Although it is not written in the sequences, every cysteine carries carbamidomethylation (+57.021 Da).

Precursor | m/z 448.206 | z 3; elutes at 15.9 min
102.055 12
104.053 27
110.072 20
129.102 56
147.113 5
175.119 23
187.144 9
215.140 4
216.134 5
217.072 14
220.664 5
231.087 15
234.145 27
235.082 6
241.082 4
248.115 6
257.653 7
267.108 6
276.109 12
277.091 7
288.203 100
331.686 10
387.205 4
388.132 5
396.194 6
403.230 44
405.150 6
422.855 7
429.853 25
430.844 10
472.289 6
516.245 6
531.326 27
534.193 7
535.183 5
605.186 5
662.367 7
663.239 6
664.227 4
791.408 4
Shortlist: {"[+42.0106]-NHEEEMKDLR": 0.90}
Modifications: acetylation on the N-terminus
Chemical formula: C54H87N17O21S
Theoretical neutral mass: 1341.5983 Da
Explained intensity: 61%
Backbone bonds with an ion: 6 of 9
Protein match: Keratin, type I cytoskeletal 10 (KRT10, P13645)
Residues: 286-295
Protein's organism: Homo sapiens
Measured neutral mass: 1341.596 Da
Order taken from the database: N1-E4
Explained peaks:
102.055 12 imm. E
104.053 27 imm. M
110.072 20 imm. H
129.102 56 ?
147.113 5 ?
175.119 23 y_1
187.144 9 ?
215.140 4 ?
216.134 5 ?
217.072 14 ?
220.664 5 ?
231.087 15 ?
234.145 27 ?
235.082 6 ?
241.082 4 ?
248.115 6 ?
257.653 7 y_4-NH3(2+)
267.108 6 internal HE
276.109 12 b_2-H2O
277.091 7 b_2-NH3
288.203 100 y_2
331.686 10 y_5(2+)
387.205 4 y_6-H2O(2+)
388.132 5 ?
396.194 6 ?
403.230 44 y_3
405.150 6 b_3-H2O
422.855 7 ?
429.853 25 ?
430.844 10 ?
472.289 6 ?
516.245 6 y_8-H2O(2+)
531.326 27 y_4
534.193 7 b_4-H2O
535.183 5 b_4-NH3
605.186 5 ?
662.367 7 y_5
663.239 6 b_5-H2O
664.227 4 b_5-NH3
791.408 4 y_6

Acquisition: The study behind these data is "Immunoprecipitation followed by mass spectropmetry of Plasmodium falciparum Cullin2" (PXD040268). Species of origin: Plasmodium falciparum 3D7. Sample details: material: asexual blood-stage parasites (saponin-isolated); extract: anti-HA immunoprecipitate. The digesting enzyme was trypsin. Fragmentation was carried out by HCD, with Q Exactive HF as the instrument.